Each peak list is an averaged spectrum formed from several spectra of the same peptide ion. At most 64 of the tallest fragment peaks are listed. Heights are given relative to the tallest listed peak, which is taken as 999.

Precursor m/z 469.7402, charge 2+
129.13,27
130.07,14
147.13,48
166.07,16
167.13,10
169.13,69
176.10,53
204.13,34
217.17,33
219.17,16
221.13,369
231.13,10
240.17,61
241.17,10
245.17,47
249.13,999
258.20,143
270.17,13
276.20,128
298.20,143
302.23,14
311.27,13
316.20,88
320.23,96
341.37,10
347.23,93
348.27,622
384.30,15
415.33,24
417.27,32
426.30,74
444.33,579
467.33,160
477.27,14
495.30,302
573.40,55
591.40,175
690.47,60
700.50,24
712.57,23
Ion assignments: y1 = 147.13 | y2 = 276.20 | y3 = 347.23 | y4 = 444.33 | y5 = 591.40 | y6 = 690.47 | b2 = 249.13 | b3 = 348.27 | b4 = 495.30 | y1-H2O = 129.13 | y2-H2O = 258.20 | y4-H2O = 426.30 | y5-H2O = 573.40 | b4-H2O = 477.27 | a2 = 221.13 | a3 = 320.23 | a4 = 467.33
Call: Q(pyro)HVFPAEK
Reliability: 99%
Mods: cyclisation to pyroglutamate on Q1
Molecular formula: C44H63N11O12
Theoretical neutral mass: 937.4658 Da
Bonds covered: 6 of 7
Source protein: Acyl-CoA dehydrogenase family member 11 (Acad11, B3DMA2)
Order not fixed by the main ion series: Q1-H2

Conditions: The sample is from Rattus norvegicus. For these spectra the fragmentation method was CID. Low-resolution MS/MS; allow 0.5 m/z on fragment masses.